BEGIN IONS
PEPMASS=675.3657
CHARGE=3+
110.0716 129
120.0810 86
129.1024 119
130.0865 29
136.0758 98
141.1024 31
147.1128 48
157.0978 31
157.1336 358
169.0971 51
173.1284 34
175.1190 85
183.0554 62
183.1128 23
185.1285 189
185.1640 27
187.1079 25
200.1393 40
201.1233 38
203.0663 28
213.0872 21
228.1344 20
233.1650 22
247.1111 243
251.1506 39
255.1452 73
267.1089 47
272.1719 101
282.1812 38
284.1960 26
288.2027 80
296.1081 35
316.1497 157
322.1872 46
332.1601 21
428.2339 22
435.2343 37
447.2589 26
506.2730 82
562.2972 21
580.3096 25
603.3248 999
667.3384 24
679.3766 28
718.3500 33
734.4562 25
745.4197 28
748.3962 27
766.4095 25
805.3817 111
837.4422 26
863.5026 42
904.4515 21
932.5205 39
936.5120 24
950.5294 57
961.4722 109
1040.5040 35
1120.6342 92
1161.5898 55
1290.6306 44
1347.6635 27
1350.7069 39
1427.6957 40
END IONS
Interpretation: AIVSLLHESIGVSDPAYPR (confidence 0.99)
Theoretical neutral mass: 2023.0738 Da
Mass error: +0.7 ppm
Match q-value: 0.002
Measured neutral mass: 2023.075 Da
Residues the ladder does not order: A1-I2, S4-L6
Labelled peaks: 175.1190 y1, 272.1719 y2, 435.2343 y3, 506.2730 y4, 603.3248 y5, 718.3500 y6, 805.3817 y7, 904.4515 y8, 961.4722 y9, 1161.5898 y11, 1290.6306 y12, 1427.6957 y13, 185.1285 b2, 284.1960 b3, 734.4562 b7, 863.5026 b8, 950.5294 b9, 1120.6342 b11, 255.1452 y2-NH3, 932.5205 b9-H2O, 157.1336 a2, 129.1024 internal GV-CO, 141.1024 internal PA-CO, 157.0978 internal GV, 169.0971 internal PA, 173.1284 internal SL-CO, 183.1128 internal SL-H2O, 187.1079 internal VS, 201.1233 internal SL, 203.0663 internal SD, 213.0872 internal DP, 251.1506 internal LH, 267.1089 internal HE, 332.1601 internal PAY, 110.0716 imm. H, 136.0758 imm. Y

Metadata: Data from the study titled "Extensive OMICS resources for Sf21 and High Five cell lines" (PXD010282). The study covers Spodoptera frugiperda and Trichoplusia ni. Conditions of this sample: strain: Sf21; material: cells; extract: tryptic peptides, high pH reversed-phase prefractionated; method: MaxQuant Andromeda peak list, HCD FTMS. Proteins were cut into peptides with trypsin. Fragment peaks have been charge-reduced to 1+ wherever their charge could be determined.